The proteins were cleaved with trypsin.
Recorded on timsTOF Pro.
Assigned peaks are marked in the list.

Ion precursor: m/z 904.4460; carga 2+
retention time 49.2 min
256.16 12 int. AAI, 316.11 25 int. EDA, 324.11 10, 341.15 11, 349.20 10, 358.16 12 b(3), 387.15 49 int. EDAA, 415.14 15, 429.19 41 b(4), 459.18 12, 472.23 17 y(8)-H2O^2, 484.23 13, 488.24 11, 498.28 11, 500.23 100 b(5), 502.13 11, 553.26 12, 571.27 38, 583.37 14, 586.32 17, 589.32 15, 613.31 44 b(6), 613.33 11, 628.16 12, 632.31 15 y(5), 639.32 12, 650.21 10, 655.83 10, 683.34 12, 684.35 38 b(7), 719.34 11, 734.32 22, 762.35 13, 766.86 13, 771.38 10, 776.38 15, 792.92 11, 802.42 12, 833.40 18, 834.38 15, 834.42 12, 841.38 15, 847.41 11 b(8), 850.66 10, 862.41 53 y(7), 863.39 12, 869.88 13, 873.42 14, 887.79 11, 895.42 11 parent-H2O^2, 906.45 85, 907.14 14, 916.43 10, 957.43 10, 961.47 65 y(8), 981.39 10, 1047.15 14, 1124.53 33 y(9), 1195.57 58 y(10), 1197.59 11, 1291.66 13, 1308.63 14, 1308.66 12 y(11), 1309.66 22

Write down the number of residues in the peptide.
It contains 16 residues.

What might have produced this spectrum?
IEDAAIAYVTENEEIK
Chance of being right: 99%

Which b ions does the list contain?
b3, b4, b5, b6, b7 and b8.